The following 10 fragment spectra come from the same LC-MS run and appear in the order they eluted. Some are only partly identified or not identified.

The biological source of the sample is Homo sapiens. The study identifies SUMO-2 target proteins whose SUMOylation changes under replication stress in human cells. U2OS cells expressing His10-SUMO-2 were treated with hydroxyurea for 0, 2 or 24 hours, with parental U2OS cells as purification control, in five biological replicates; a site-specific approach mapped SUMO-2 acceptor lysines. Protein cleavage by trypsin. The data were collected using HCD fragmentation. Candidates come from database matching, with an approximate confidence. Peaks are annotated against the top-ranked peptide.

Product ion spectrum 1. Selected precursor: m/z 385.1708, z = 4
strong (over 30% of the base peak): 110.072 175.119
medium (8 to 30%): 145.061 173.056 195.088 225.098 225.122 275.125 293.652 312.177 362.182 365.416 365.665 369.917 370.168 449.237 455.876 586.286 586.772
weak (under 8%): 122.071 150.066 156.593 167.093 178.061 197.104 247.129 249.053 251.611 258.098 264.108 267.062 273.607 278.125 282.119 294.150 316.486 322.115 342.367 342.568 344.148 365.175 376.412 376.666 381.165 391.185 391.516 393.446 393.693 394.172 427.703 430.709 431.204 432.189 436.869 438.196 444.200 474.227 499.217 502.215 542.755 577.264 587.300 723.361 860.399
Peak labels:
- 110.072: imm. H
- 175.119: y1
- 225.122: y3^2
- 312.177: y2
- 449.237: y3
- 195.088: internal GH
- 293.652: y4^2
- 145.061: a1
- 362.182: y5^2
- 275.125: internal HH
- 455.876: y11^3
- 225.098: internal HS
- 173.056: b1
- 167.093: internal GH-CO
- 247.129: internal HH-CO
- 474.227: y7^2
- 542.755: y8^2
- 723.361: y5
- 316.486: y7^3
- 391.516: y9^3 iso1
- 391.185: y9^3
- 436.869: y10^3
- 430.709: y6^2
- 577.264: y9-H2O^2
- 264.108: internal GHS-H2O
- 197.104: internal HS-CO
- 156.593: y2^2
- 282.119: internal GHS
- 499.217: internal HSHH
Potential peptides:
1. [+43.0058]-EGHSHSHHHHHR [near certain, 99%]
Mods: carbamylation on the N-terminus
Matched intensity: 63%
From protein: Pre-B-cell leukemia transcription factor-interacting protein 1 (PBXIP1, Q96AQ6)
Organism: Homo sapiens
Neutral mass: 1536.654 Da

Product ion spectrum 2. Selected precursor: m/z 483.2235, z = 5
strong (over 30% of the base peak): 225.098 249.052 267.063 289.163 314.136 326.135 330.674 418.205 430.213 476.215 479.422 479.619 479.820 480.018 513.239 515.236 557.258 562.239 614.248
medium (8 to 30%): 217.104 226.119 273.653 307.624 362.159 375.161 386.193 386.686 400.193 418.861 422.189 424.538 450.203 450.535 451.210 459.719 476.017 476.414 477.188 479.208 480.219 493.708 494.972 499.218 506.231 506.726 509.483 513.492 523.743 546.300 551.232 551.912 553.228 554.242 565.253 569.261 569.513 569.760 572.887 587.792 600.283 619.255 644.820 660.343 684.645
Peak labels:
- 480.018: prec-NH3^5 iso2
- 479.619: prec-NH3^5
- 479.820: prec-NH3^5 iso1
- 430.213: y10^3
- 418.205: y3
- 330.674: y5^2
- 515.236: y8-NH3^2
- 289.163: y2
- 562.239: b9^2
- 225.098: b2
- 557.258: y13^3
- 479.422: prec-H2O^5
- 614.248: b5
- 307.624: b5^2
- 480.219: prec-NH3^5 iso3
- 553.228: b9-H2O^2
- 523.743: y8^2
- 273.653: y4^2
- 546.300: y4
- 451.210: y7-NH3^2
- 644.820: y10^2
- 459.719: y7^2
- 362.159: b3
- 660.343: y5
- 375.161: b9^3
- 499.218: b4
- 386.686: y6-NH3^2
- 400.193: y3-H2O
- 587.792: y9^2
- 619.255: b10^2
- 477.188: internal SHHD
- 386.193: y6-H2O^2
Potential peptides:
1. HSHHDKHEDNKQEENKENR selected as M+1 [very likely, 90%]
Mods: none
Matched intensity: 66%
From protein: Filaggrin (FLG, P20930)
Organism: Homo sapiens
Neutral mass: 2411.081 Da (M+1 peak)

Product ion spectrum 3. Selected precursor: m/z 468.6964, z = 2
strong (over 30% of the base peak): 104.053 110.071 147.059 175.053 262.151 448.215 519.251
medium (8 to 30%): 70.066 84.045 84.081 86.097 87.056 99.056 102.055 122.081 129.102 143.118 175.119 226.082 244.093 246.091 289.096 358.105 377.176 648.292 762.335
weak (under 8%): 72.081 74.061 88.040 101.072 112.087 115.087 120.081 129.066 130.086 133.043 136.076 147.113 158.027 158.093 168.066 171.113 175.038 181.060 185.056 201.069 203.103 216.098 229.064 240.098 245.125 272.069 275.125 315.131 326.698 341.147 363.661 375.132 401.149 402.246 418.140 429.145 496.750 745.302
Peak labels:
- 262.151: y2
- 104.053: imm. M
- 147.059: a1
- 175.053: b1
- 519.251: y5
- 448.215: y4
- 244.093: internal NE
- 289.096: b2
- 84.045: imm. E-H2O
- 377.176: y3
- 87.056: imm. N
- 762.335: y7
- 175.119: y1
- 648.292: y6
- 102.055: imm. E
- 226.082: internal NE-H2O
- 216.098: y4-NH3^2
- 418.140: b3
- 315.131: internal NEA
- 158.093: y1-NH3
- 272.069: b2-NH3
- 88.040: imm. D
- 245.125: y2-NH3
- 112.087: imm. R-NH3
Potential peptides:
1. [+43.0058]-MNEAADSR [near certain, 99%]
Mods: carbamylation on the N-terminus
Matched intensity: 67%
From protein: Structure-specific endonuclease subunit SLX4 (SLX4, Q8IY92)
Organism: Homo sapiens
Neutral mass: 935.378 Da

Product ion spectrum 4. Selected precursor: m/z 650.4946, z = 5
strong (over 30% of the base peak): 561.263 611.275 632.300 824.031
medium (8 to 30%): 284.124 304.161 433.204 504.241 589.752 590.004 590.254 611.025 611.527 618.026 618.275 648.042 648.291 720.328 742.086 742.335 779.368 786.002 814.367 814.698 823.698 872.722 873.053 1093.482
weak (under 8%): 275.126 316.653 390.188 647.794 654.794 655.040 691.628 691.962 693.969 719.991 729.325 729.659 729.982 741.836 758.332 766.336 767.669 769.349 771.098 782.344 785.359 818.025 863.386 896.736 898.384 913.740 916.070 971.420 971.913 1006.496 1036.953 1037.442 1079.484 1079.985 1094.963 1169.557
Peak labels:
- 561.263: y5
- 632.300: y6
- 824.031: b21^3 iso1
- 284.124: b3
- 823.698: b21^3
- 779.368: y7
- 786.002: b20^3
- 304.161: y2
- 504.241: y4
- 433.204: y3
- 873.053: b22^3 iso1
- 872.722: b22^3
- 1006.496: y10
- 971.913: b16^2 iso1
- 316.653: y6^2
- 1169.557: y11
- 390.188: y7^2
- 275.126: internal HH
- 971.420: b16^2
Potential peptides:
1. PADPEEQQSHHHHHHHHYGGLFAGAEER selected as M+1 [very likely, 90%]
Mods: none
Matched intensity: 51%
From protein: Zinc finger protein 281 (ZNF281, Q9Y2X9)
Organism: Homo sapiens
Neutral mass: 3247.437 Da (M+1 peak)

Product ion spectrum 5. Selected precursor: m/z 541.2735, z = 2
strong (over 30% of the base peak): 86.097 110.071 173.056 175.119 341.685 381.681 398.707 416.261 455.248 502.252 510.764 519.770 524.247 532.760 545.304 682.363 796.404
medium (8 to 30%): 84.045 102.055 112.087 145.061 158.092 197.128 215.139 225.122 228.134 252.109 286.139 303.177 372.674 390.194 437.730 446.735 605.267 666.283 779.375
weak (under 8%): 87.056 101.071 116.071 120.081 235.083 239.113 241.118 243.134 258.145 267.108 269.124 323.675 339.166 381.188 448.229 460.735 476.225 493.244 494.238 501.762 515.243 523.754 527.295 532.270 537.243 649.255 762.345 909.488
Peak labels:
- 173.056: b1
- 545.304: y4
- 341.685: y5^2
- 532.760: prec-NH3^2
- 110.071: imm. H
- 682.363: y5
- 175.119: y1
- 416.261: y3
- 398.707: y6^2
- 796.404: y6
- 455.248: y7^2
- 86.097: imm. L/I
- 303.177: y2
- 446.735: y7-NH3^2
- 145.061: a1
- 102.055: imm. E
- 215.139: internal EI-CO
- 286.139: b2
- 779.375: b6
- 84.045: imm. E-H2O
- 252.109: internal NH
- 158.092: y1-NH3
- 228.134: internal LN
- 225.122: internal EI-H2O
- 112.087: imm. R-NH3
- 666.283: b5
- 494.238: internal LNHE
- 909.488: y7
- 87.056: imm. N
- 532.270: prec-H2O^2
- 269.124: b4^2
- 101.071: imm. Q
- 537.243: b4
- 762.345: b6-NH3
- 649.255: b5-NH3
- 267.108: internal HE
- 527.295: y4-H2O
- 243.134: internal EI
- 239.113: internal HE-CO
- 258.145: a2
Potential peptides:
1. [+43.0058]-ELNHEIQR [near certain, 99%]
Mods: carbamylation on the N-terminus
Matched intensity: 71%
From protein: Lysine-specific demethylase 2B (KDM2B, Q8NHM5)
Organism: Homo sapiens
Neutral mass: 1080.532 Da

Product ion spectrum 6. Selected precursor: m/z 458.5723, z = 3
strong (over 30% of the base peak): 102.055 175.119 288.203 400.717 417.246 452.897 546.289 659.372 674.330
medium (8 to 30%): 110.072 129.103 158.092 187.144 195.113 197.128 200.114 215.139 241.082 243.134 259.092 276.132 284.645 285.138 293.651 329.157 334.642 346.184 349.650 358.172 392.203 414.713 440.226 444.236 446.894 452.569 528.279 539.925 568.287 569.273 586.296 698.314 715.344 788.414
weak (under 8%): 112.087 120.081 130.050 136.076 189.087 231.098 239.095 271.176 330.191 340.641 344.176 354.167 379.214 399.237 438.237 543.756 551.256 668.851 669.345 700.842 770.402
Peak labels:
- 546.289: y4
- 288.203: y2
- 452.897: prec-NH3^3
- 659.372: y5
- 417.246: y3
- 175.119: y1
- 102.055: imm. E
- 392.203: y9^3
- 528.279: y4-H2O
- 329.157: b2
- 452.569: prec-H2O^3
- 284.645: b4-H2O^2
- 698.314: b5-NH3
- 200.114: b1
- 788.414: y6
- 440.226: b3-NH3
- 243.134: internal EL
- 285.138: b4-NH3^2
- 358.172: b5^2
- 215.139: internal EL-CO
- 259.092: internal EE
- 241.082: internal EE-H2O
- 568.287: b4-H2O
- 158.092: y1-NH3
- 586.296: b4
- 414.713: b6^2
- 293.651: b4^2
- 569.273: b4-NH3
- 770.402: y6-H2O
- 112.087: imm. R-NH3
- 271.176: y2-NH3
- 231.098: internal EE-CO
- 399.237: y3-H2O
- 543.756: b8^2
- 330.191: y5^2
Potential peptides:
1. [+43.0058]-REKEELEEIR [near certain, 99%]
Mods: carbamylation on the N-terminus
Matched intensity: 68%
From protein: RNA-binding protein 25 (RBM25, P49756)
Organism: Homo sapiens
Neutral mass: 1372.695 Da

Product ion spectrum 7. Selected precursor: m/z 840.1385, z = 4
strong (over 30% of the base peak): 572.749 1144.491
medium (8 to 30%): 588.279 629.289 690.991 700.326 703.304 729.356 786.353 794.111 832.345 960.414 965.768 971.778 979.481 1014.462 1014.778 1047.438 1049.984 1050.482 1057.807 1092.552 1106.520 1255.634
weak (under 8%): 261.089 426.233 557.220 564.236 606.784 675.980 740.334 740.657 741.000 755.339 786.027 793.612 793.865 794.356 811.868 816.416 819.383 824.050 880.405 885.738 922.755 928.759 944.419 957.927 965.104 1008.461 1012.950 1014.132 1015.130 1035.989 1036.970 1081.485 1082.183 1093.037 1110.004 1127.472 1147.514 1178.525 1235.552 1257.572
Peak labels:
- 1144.491: y9
- 572.749: y9^2
- 588.279: y4
- 1047.438: y8
- 703.304: y5
- 832.345: y6
- 960.414: y7
- 629.289: y10^2
- 971.778: y24^3
- 1014.778: y25^3
- 1147.514: b20-NH3^2
- 557.220: internal PSQED
- 885.738: b23^3
- 1257.572: y10
- 426.233: internal LPSQ
- 741.000: y19^3
- 1127.472: y9-NH3
- 261.089: internal ME
- 564.236: y9-NH3^2
Potential peptides:
1. LAMEQQWLHGHPHM[+15.9949]HGGHLPSQEDYYSR [toss-up, 45%]
2. LAM[+15.9949]EQQWLHGHPHMHGGHLPSQEDYYSR [toss-up, 40%]
From protein: Arginine-glutamic acid dipeptide repeats protein (RERE, Q9P2R6)
Organism: Homo sapiens
Neutral mass: 3356.525 Da

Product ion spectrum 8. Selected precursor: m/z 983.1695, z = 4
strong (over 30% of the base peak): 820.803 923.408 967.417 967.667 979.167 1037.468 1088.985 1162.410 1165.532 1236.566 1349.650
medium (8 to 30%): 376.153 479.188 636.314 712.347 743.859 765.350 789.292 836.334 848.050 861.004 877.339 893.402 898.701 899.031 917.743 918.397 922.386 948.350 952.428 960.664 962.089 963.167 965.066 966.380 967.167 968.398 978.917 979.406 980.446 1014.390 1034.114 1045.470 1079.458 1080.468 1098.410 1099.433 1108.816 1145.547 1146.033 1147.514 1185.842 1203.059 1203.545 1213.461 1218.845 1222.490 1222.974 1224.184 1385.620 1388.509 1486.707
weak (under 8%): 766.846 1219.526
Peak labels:
- 1236.566: y11
- 1162.410: b10
- 1037.468: y9
- 967.667: prec-CH4SO^4 iso2
- 1088.985: y20^2
- 967.417: prec-CH4SO^4 iso1
- 923.408: y25^3
- 979.167: prec-NH3^4 iso1
- 820.803: b14^2
- 1165.532: y10
- 1349.650: y12
- 1145.547: y21^2
- 848.050: y23^3
- 1098.410: b10-CH4SO
- 877.339: b15^2
- 967.167: prec-CH4SO^4
- 980.446: y8
- 1203.059: y22^2
- 899.031: b24^3 iso1
- 978.917: prec-NH3^4
- 1388.509: b12
- 1213.461: b22-H2O^2
- 1045.470: y19^2
- 861.004: b23^3
- 636.314: y5
- 1080.468: y20-NH3^2
- 376.153: b3
- 922.386: b25^3
- 743.859: y13^2
- 1147.514: y10-H2O
- 952.428: y17^2
- 479.188: internal DPEH
- 765.350: y6
- 1222.490: b22^2
- 965.066: b26^3
- 1486.707: y13
- 893.402: y7
- 898.701: b24^3
- 1218.845: b33^3
- 1079.458: y29^3
- 1219.526: y11-NH3
Potential peptides:
1. M[+15.9949]LDAC[+57.0215]SHSEDPEHDISGEMNATHIAQGSQESC[+57.0215]ITR [near certain, 99%]
Mods: oxidation on M1, carbamidomethylation on C5 and carbamidomethylation on C32
Matched intensity: 75%
From protein: Ubiquitin carboxyl-terminal hydrolase 34 (USP34, Q70CQ2)
Organism: Homo sapiens
Neutral mass: 3928.649 Da

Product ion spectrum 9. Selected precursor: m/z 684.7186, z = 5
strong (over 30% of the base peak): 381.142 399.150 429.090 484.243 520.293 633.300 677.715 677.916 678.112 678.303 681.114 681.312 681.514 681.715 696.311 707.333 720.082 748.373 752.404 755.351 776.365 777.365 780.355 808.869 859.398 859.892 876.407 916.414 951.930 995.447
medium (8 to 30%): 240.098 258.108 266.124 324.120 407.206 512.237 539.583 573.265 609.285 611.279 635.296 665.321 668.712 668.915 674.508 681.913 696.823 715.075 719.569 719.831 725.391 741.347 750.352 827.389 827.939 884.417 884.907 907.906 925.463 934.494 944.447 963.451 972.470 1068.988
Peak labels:
- 808.869: y14^2
- 681.514: prec-NH3^5 iso1
- 780.355: y13^2
- 399.150: b4-NH3
- 859.892: y15^2 iso1
- 916.414: y16^2
- 681.715: prec-NH3^5 iso2
- 681.312: prec-NH3^5
- 777.365: b8-NH3
- 633.300: b12-H2O^2
- 859.398: y15^2
- 696.311: y11^2
- 951.930: y17^2
- 776.365: b8-H2O
- 681.114: prec-H2O^5
- 707.333: b13-NH3^2
- 995.447: y18^2
- 520.293: y4
- 827.389: y15-CH4SO^2
- 573.265: y15^3
- 681.913: prec-NH3^5 iso3
- 944.447: y8
- 963.451: y18-CH4SO^2
- 884.417: y16-CH4SO^2
- 407.206: y3
- 539.583: y14^3
- 512.237: b5-NH3
- 266.124: internal AGH
- 907.906: y16-NH3^2
- 240.098: b2-H2O
- 258.108: b2
- 750.352: b14-H2O^2
- 611.279: y16^3
- 1068.988: y19^2
Potential peptides:
1. QETGIAGHPTYQFSANTGPAHYM[+15.9949]TEGHLTMR [very likely, 90%]
Mods: oxidation on M23
Matched intensity: 61%
From protein: Dual specificity tyrosine-phosphorylation-regulated kinase 1A (DYRK1A, Q13627)
Organism: Homo sapiens
Neutral mass: 3418.557 Da

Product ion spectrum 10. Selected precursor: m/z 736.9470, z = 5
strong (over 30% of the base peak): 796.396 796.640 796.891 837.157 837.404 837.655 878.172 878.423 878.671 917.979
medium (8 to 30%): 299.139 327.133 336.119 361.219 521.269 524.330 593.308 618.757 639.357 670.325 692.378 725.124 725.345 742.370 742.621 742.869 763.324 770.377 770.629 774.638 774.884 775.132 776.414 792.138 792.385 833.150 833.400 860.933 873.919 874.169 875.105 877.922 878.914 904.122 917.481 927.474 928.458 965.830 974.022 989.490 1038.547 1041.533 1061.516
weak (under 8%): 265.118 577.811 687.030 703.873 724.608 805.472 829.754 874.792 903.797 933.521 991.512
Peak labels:
- 917.979: y15^2 iso1
- 336.119: b2
- 917.481: y15^2
- 1061.516: y27^3
- 1041.533: y8
- 989.490: y25^3
- 692.378: y17^3
- 974.022: y16^2
- 860.933: y14^2
- 776.414: y6
- 524.330: y4
- 521.269: y8^2
- 927.474: y23^3
- 639.357: y5
- 903.797: y22^3
- 874.792: y21^3
- 577.811: y9^2
Potential peptides:
1. [+43.0058]-EYYSEADASHC[+57.0215]IHQILESVNHIHQHDIVHR [near certain, 99%]
Mods: carbamylation on the N-terminus and carbamidomethylation on C11
Matched intensity: 20%
From protein: Calcium/calmodulin-dependent protein kinase type II subunit gamma (CAMK2G, Q13555)
Organism: Homo sapiens
Neutral mass: 3679.699 Da